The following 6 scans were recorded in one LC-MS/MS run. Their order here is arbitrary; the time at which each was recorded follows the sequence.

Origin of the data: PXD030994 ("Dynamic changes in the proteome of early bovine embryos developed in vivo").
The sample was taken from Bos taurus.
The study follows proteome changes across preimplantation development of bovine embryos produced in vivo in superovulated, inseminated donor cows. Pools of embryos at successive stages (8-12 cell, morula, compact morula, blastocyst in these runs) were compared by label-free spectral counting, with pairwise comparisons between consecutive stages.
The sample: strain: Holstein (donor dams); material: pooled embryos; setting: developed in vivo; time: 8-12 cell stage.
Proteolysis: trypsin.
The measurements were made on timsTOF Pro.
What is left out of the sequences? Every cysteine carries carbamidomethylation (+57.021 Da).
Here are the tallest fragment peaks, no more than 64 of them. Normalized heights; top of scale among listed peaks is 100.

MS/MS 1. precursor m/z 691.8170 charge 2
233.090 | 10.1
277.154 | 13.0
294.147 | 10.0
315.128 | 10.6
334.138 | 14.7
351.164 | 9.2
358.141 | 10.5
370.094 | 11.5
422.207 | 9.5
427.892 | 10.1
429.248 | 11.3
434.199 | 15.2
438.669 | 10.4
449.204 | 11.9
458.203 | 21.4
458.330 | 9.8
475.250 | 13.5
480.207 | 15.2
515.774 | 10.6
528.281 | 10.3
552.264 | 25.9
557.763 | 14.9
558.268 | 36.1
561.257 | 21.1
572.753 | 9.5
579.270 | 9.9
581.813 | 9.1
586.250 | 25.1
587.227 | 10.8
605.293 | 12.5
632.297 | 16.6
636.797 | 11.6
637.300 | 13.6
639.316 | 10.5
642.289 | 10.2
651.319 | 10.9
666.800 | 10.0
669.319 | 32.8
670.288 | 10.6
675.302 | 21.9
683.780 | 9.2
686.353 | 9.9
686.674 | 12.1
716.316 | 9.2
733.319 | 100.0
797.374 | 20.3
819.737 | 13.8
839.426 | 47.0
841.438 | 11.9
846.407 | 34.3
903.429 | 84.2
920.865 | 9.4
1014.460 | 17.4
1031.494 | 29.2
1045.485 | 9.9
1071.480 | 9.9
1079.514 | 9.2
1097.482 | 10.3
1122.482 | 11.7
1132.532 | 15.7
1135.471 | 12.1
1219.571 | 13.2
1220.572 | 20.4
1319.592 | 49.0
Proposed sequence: YSTQGLFEYM[Oxidation]K
Estimated probability: 0.99
Peak assignments:
233.090 b2-H2O
294.147 y2
334.138 b3-H2O
480.207 b4
557.763 y9-H2O²⁺
558.268 y9-NH3²⁺
586.250 y4
632.297 b6-H2O
669.319 y5-CH4SO
733.319 y5
797.374 b7
839.426 y7-CH4SO
846.407 y6
903.429 y7
1014.460 y8-NH3
1031.494 y8
1071.480 b9-H2O
1132.532 y9
1219.571 y10
Elution time: 48.4 minutes

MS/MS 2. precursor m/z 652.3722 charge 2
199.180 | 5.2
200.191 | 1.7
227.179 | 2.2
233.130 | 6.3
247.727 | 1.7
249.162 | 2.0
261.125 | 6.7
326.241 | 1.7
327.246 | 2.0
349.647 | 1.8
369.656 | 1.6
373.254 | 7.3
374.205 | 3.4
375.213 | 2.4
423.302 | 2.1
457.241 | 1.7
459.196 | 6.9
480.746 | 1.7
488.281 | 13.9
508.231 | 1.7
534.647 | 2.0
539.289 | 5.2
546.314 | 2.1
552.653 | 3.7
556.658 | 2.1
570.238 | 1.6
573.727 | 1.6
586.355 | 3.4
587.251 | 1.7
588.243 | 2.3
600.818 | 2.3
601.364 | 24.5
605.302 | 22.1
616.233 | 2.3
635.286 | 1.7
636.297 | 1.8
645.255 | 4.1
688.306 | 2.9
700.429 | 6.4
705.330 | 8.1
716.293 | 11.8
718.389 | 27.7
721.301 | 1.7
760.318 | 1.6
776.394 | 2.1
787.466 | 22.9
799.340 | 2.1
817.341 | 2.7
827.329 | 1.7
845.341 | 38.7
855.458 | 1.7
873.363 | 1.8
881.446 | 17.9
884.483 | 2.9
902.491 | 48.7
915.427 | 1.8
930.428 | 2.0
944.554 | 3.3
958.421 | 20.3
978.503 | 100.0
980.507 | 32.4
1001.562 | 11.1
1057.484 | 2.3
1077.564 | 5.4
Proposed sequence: LLVPYLMEAVR
Estimated probability: 0.99
Peak assignments:
199.180 a2
326.241 b3
374.205 int. PYL
423.302 b4
457.241 y4-NH3
480.746 y8-H2O²⁺
539.289 y9²⁺
586.355 b5
605.302 y5
718.389 y6
881.446 y7
978.503 y8
1077.564 y9
Elution time: 83.3 minutes

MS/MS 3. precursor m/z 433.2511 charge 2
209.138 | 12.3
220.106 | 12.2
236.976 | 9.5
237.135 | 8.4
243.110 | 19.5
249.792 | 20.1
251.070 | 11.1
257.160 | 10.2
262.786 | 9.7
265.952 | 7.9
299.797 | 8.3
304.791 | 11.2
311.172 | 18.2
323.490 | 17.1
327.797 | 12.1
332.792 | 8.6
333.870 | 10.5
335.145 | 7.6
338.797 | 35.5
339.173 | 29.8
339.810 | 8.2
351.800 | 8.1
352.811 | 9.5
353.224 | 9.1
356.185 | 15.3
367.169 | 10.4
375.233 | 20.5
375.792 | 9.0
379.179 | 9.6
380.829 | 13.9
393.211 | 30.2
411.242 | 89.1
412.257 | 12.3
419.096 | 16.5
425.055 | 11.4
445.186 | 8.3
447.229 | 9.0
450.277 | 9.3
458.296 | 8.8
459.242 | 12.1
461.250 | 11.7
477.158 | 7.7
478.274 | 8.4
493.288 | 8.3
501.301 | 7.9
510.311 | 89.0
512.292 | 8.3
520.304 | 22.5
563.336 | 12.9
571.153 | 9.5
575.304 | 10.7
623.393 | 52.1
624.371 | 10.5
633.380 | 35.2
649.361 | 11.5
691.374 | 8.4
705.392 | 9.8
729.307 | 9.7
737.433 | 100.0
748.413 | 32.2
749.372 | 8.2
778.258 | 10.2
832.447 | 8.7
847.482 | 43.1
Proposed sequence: QNLVHVR
Estimated probability: 0.95
Peak assignments:
243.110 b2
257.160 y2-NH3
356.185 b3
411.242 y3
493.288 y4-NH3
510.311 y4
623.393 y5
691.374 b6
737.433 y6
Elution time: 7.1 minutes

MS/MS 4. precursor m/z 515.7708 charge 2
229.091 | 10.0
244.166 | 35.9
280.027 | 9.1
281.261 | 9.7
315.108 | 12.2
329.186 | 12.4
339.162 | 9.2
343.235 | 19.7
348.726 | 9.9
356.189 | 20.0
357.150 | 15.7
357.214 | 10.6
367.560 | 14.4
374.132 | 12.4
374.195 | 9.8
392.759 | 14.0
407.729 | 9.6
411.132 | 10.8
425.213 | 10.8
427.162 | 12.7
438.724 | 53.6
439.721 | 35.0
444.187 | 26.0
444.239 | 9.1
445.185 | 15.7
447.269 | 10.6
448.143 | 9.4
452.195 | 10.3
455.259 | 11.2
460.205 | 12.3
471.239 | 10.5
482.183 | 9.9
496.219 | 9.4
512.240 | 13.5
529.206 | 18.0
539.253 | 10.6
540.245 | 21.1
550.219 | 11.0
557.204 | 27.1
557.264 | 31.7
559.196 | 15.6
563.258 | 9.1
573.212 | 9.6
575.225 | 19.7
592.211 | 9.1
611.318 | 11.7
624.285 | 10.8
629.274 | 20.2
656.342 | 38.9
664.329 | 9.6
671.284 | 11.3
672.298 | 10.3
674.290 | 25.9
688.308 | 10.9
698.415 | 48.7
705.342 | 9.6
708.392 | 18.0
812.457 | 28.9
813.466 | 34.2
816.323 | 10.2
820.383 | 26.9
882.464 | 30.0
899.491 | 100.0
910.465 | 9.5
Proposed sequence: MSNNQIVPK
Estimated probability: 0.99
Peak assignments:
244.166 y2
315.108 b3-H2O
343.235 y3
357.150 int. NNQ
444.187 int. SNNQ
455.259 int. NQIV
575.225 b5
671.284 b6-NH3
688.308 b6
698.415 y6
812.457 y7
882.464 y8-NH3
899.491 y8
Elution time: 14.8 minutes

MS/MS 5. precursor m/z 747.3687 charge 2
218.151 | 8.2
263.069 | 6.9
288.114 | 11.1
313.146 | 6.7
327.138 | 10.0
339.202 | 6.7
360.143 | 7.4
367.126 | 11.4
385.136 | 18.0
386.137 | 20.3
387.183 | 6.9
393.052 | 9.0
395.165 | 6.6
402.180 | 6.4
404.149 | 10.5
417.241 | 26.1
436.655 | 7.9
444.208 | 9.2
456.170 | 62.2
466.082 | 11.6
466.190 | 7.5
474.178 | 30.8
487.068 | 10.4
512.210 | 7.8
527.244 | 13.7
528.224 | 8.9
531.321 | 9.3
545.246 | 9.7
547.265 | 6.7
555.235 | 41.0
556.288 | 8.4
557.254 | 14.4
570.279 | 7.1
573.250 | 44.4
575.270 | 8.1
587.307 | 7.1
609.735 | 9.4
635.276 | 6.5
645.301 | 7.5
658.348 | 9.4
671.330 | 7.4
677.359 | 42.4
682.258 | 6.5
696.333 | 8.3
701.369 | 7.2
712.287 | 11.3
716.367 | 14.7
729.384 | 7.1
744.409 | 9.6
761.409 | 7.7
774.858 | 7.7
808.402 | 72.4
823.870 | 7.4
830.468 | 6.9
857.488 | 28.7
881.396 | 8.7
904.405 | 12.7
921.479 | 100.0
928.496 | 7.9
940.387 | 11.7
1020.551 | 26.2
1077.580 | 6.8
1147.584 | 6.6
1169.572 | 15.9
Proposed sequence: EGTDAVIMM[Oxidation]LQAAK
Estimated probability: 0.98
Peak assignments:
218.151 y2
288.114 b3
385.136 b4-H2O
387.183 int. TDAV
417.241 y4
456.170 b5-H2O
474.178 b5
555.235 b6-H2O
573.250 b6
677.359 y6
808.402 y7
857.488 y8-CH4SO
921.479 y8
1020.551 y9
Elution time: 59.4 minutes

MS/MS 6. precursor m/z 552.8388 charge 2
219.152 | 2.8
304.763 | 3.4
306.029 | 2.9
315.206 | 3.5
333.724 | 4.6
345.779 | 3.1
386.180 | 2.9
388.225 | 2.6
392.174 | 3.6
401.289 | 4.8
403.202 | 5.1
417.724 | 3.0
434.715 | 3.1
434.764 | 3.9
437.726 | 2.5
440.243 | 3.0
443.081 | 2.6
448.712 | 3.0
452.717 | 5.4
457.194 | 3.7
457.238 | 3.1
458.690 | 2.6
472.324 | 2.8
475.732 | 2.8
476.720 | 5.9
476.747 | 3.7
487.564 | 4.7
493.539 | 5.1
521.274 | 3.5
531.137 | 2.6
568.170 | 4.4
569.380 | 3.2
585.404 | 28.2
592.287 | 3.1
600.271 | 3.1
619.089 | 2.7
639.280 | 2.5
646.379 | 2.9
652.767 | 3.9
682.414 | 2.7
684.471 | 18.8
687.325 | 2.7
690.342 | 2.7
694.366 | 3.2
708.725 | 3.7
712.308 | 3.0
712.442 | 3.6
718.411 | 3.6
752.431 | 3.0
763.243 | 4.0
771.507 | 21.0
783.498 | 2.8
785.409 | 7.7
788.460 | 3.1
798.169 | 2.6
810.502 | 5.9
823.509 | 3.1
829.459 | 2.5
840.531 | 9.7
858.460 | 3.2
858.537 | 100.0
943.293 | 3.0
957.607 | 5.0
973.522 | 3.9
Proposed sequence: FVSSVIALLR
Estimated probability: 0.99
Peak assignments:
219.152 a2
401.289 y3
403.202 b4-H2O
472.324 y4
585.404 y5
684.471 y6
771.507 y7
840.531 y8-H2O
858.537 y8
957.607 y9
Elution time: 78.9 minutes